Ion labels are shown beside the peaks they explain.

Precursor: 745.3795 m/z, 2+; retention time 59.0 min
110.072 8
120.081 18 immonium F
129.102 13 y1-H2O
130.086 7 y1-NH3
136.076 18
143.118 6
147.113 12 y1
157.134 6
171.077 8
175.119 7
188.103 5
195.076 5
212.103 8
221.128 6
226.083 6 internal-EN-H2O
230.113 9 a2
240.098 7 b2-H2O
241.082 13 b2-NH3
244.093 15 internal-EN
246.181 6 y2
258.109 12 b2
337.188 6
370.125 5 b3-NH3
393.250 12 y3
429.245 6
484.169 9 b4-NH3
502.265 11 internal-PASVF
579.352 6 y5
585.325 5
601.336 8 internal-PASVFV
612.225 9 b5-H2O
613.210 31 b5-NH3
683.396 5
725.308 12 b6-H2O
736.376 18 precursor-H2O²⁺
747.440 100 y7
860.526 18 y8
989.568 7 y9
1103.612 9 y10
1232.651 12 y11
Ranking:
* QEENEIPASVFVK [confident]
Mass error: -1.1 ppm | Backbone bonds with an ion: 9 of 12 | Protein: Caveolae-associated protein 2 (CAVIN2, O95810) | Position in protein: 161-173 | Order not fixed by the main ion series: Q1-E2, P7-A8, S9-V10

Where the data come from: This sample is of Homo sapiens origin. Conditions of this sample: material: lung tissue; clinical group: adjacent non-malignant lung tissue; method: nanoLC-MS/MS, Q Exactive Plus, data-dependent, label-free. The fragmentation method was HCD.